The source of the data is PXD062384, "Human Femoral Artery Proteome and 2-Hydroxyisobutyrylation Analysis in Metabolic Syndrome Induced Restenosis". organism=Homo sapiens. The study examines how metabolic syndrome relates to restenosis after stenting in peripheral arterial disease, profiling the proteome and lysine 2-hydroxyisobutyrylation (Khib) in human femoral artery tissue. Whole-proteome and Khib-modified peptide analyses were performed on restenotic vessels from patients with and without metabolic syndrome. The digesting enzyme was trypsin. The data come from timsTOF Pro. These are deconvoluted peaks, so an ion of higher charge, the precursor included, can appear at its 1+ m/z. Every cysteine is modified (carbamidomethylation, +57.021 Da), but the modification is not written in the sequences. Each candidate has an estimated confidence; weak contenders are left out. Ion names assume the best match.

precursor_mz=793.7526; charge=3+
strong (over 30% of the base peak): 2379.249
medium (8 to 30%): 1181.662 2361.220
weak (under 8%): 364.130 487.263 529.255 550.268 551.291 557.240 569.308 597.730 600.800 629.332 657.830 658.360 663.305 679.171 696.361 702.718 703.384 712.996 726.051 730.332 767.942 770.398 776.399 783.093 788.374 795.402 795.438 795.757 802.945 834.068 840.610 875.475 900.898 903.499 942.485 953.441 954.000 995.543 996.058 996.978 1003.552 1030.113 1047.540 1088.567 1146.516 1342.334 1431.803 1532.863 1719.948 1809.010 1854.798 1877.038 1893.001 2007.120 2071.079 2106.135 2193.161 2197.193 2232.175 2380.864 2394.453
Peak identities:
487.26  y4
1181.66  y10
1431.80  y12 +HL
1532.86  y13 +T
903.50  y16²⁺ +SSV
1877.04  y17 +A
2106.14  y19 +TQ
702.72  y19³⁺
2193.16  y20 +S
1893.00  b17
1088.57  y20-NH3²⁺
557.24  b5-NH3
696.36  b13-NH3²⁺
2379.25  prec
Candidates, best first:
  WSTQASSVTHLPIENLKPNTR 90%
Modified residues: none
Calculated mass: 2378.2343 Da
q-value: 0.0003
From protein: Fibronectin type III domain-containing protein 1 (FNDC1, Q4ZHG4)
Precursor neutral mass: 2378.236 Da
Stretches of unproven order: T3-Q4, S6-V8, H10-L11, P12-K17, P18-R21